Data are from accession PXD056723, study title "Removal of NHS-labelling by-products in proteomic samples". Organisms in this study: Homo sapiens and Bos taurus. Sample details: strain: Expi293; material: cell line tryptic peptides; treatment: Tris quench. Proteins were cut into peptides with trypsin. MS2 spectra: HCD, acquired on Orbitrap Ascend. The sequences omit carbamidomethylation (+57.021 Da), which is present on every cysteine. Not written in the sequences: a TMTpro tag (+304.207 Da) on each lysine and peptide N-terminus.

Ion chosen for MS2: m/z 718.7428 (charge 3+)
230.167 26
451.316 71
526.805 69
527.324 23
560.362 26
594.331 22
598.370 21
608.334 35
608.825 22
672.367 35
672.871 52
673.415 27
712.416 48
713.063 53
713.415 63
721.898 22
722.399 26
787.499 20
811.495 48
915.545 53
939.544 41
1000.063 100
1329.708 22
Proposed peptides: {"AALLNQHYQVNFK": "secure"}
PTMs: only the fixed ones
Calculated mass: 2153.2243 Da
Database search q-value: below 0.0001
Neutral mass: 2153.207 Da
Order not shown by the fragments: A1-L3, L4-N5
Fragment annotation: 451.316 y1, 598.370 y2, 712.416 y3, 811.495 y4, 939.544 y5, 560.362 b3, 787.499 b5, 915.545 b6, 526.805 b7^2, 608.334 b8^2, 672.367 b9^2, 721.898 b10^2, 713.063 precursor-17^3, 672.871 b9^2+i, 722.399 b10^2+i